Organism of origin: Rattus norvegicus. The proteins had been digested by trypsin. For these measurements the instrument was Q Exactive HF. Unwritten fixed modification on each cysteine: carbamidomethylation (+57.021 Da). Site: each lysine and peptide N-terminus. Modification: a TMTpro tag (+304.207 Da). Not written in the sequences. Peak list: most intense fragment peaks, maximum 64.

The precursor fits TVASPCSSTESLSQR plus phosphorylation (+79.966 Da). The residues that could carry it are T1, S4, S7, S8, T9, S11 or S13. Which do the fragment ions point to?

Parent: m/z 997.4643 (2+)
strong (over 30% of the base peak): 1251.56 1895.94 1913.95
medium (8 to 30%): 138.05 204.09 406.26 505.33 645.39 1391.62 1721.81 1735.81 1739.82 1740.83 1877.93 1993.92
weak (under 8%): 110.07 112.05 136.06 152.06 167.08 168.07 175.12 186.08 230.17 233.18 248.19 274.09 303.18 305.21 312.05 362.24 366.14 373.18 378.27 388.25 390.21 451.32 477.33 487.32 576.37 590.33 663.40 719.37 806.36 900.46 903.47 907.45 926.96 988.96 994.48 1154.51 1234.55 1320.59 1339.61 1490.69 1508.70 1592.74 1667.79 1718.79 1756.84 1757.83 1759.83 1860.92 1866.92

The modification is assigned to S4: TVAS(ph)PCSSTESLSQR. The modification must be on S4, not on T1, to fit b1 at 406.26, b2 at 505.33 and b3 at 576.37. S4 fits y9 at 994.48, y10 at 1154.51 and y11 at 1251.56; the alternative, S7, fails to. Ion(s) y8 at 907.45, y9 at 994.48 and y11 at 1251.56: match for S4, no match for S8.

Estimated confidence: 0.99
Interpreted peaks: y1 (175.12) | y2 (303.18) | whole tag (305.21) | y3-NH3 (373.18) | a1 (378.27) | y3 (390.21) | b1 (406.26) | a2 (477.33) | b2-H2O (487.32) | b2 (505.33) | b3 (576.37) | y5 (590.33) | b4-H3PO4 (645.39) | y6 (719.37) | y8 (907.45) | precursor-NH3 2+ (988.96) | y9 (994.48) | y10 (1154.51) | y11 (1251.56) | y12-H3PO4 (1320.59) | y13-H3PO4 (1391.62) | y14-H3PO4 (1490.69) | precursor (1993.92)